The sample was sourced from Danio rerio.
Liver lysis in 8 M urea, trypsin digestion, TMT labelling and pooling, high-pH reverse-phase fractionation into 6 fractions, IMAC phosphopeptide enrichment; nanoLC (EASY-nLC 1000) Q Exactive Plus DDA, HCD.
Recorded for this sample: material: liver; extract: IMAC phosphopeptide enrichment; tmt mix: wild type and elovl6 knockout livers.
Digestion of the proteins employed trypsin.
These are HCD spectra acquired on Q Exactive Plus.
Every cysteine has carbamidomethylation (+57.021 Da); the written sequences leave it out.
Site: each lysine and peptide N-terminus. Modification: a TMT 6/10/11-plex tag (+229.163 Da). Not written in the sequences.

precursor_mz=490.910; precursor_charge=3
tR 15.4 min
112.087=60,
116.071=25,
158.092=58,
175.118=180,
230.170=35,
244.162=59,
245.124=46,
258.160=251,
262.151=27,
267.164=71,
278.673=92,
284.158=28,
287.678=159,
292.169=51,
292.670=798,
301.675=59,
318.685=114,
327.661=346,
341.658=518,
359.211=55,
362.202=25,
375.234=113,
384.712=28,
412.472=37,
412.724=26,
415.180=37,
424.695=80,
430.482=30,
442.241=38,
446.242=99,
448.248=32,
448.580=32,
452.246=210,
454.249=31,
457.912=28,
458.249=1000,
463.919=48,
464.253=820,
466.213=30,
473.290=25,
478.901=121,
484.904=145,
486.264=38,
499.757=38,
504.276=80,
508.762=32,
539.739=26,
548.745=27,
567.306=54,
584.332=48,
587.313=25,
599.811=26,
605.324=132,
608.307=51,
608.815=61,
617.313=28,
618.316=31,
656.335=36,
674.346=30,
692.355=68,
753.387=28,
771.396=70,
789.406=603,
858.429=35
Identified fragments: 175.118: y1; 262.151: y2; 375.234: y3; 504.276: y4; 605.324: y5; 692.355: y6; 789.406: y7; 359.211: b1; 258.160: b2++; 341.658: b3++; 548.745: b7++; 158.092: y1-NH3; 245.124: y2-NH3; 486.264: y4-H2O; 587.313: y5-H2O; 674.346: y6-H2O; 771.396: y7-H2O; 858.429: y8-H3PO4; 584.332: b3-H3PO4; 292.670: b3-H3PO4++; 384.712: b5-H3PO4++; 424.695: b5-H2O++; 499.757: b7-H3PO4++; 539.739: b7-H2O++; 599.811: b9-H3PO4++; 458.249: p-H3PO4+++; 484.904: p-H2O+++; 415.180: PSTE internal; 112.087: Imm-R-NH3; 230.170: intact tag
Top hit: ERS(ph)PSTELSR
P(correct): 0.99
Molecular formula: C54[13C]4H101N17[15N]O24P | Bond coverage: 9 of 9 | Protein match: LUC7 domain-containing protein (CH73-131E21.2, A3KMT0) | Location: 382-391 | Species: Danio rerio | Neutral mass: 1469.708 Da